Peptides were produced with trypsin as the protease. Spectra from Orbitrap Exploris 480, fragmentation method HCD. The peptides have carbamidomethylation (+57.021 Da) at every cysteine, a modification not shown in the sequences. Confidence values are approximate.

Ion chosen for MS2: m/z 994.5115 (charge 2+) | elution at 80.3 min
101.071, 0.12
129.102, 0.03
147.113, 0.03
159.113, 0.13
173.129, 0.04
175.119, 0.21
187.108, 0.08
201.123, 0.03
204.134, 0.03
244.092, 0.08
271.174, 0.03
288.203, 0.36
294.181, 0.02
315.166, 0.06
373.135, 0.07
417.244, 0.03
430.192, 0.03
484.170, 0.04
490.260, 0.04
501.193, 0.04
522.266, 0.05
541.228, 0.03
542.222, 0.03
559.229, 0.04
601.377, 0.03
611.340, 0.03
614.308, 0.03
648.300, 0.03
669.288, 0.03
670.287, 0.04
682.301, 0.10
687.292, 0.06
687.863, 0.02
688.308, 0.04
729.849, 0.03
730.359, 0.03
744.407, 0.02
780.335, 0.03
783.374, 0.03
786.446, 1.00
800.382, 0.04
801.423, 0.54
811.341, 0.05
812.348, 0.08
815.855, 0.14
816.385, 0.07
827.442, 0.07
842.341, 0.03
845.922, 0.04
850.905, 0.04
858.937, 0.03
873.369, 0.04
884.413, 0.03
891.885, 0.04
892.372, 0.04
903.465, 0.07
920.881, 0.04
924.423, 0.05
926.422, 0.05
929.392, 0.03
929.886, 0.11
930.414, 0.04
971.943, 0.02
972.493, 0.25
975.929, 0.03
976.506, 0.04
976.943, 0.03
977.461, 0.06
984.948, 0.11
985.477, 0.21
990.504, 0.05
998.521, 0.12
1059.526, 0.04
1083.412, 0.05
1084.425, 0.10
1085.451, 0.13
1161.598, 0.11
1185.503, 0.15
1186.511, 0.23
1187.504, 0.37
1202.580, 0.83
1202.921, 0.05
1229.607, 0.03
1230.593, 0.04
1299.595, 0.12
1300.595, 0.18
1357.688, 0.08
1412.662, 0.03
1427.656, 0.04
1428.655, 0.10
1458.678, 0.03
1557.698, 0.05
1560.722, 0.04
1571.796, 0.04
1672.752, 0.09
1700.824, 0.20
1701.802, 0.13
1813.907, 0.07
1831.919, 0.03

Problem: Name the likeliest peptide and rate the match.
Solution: TVADNLGRYPDGQAIELR - confident

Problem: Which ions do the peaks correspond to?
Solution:
ion	m/z
imm Q	101.07
a2	173.13
y1	175.12
b2	201.12
y2-NH3	271.17
y2	288.20
y3	417.24
y5	601.38
b6	614.31
y12(2+)	687.86
b14(2+)	729.85
y13(2+)	744.41
y7	786.45
y14(2+)	801.42
b8	827.44
b16(2+)	850.91
y15(2+)	858.94
b9-H2O	972.49
b9	990.50
y9	998.52
y10	1161.60
b11	1202.58
y12-NH3	1357.69
b14	1458.68
b15	1571.80
b16	1700.82
b17	1813.91
Probably mixed in: SVQDEQITCLECGGNFK/2 at m/z 992.94, with y1 147.11, b2 187.11, y2 294.18, b3 315.17, b4 430.19, y5 522.27, y6 682.30, b6 687.29, b7 800.38, y7 811.34, y8 924.42, y10 1185.50